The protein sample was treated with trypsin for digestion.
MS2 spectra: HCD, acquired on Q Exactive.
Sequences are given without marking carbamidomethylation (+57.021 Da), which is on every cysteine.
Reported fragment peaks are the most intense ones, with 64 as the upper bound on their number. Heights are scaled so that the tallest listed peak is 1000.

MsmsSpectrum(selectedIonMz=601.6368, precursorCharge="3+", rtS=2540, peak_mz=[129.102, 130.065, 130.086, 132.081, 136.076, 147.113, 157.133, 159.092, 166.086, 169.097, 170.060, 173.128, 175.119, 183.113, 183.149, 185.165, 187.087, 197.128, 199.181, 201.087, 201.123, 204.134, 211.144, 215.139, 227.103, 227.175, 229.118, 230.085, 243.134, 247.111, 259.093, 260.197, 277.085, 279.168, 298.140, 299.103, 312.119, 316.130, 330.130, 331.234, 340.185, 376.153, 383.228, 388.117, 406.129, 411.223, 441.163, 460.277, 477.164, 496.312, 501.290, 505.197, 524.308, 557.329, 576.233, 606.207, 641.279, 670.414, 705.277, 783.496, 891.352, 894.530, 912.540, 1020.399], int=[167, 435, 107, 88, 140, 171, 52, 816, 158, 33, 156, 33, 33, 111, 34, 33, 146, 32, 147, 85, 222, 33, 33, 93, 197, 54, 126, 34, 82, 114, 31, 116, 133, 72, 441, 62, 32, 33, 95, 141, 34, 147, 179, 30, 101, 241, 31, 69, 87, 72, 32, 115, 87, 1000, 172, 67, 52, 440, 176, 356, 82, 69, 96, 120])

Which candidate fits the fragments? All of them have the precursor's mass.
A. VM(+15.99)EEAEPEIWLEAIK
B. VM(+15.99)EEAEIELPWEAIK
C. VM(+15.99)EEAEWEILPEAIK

VM(+15.99)EEAEWEILPEAIK, labeled C.

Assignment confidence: secure, 99%
Ions assigned: y1 147.113, y2 260.197, y3 331.234, y4 460.277, y5 557.329, y5++ 279.168, y6 670.414, y7 783.496, y8 912.540, b2 247.111, b3 376.153, b4 505.197, b5 576.233, b6 705.277, b7 891.352, b8 1020.399, y1-H2O 129.102, y1-NH3 130.086, y8-H2O 894.530, b2-CH4SO 183.113, b6-CH4SO 641.279, int LP-CO 183.149, int IL-CO 199.181, int EA 201.087, int LP 211.144, int EI-CO 215.139, int PE 227.103, int IL 227.175, int EI 243.134, int EE 259.093, int M(+15.99)E 277.085, int PEA 298.140, int EEA-H2O 312.119, int EW 316.130, int EEA 330.130, int LPE 340.185, int M(+15.99)EE-H2O 388.117, int M(+15.99)EE 406.129, int LPEA 411.223, int M(+15.99)EEA 477.164, W immonium 159.092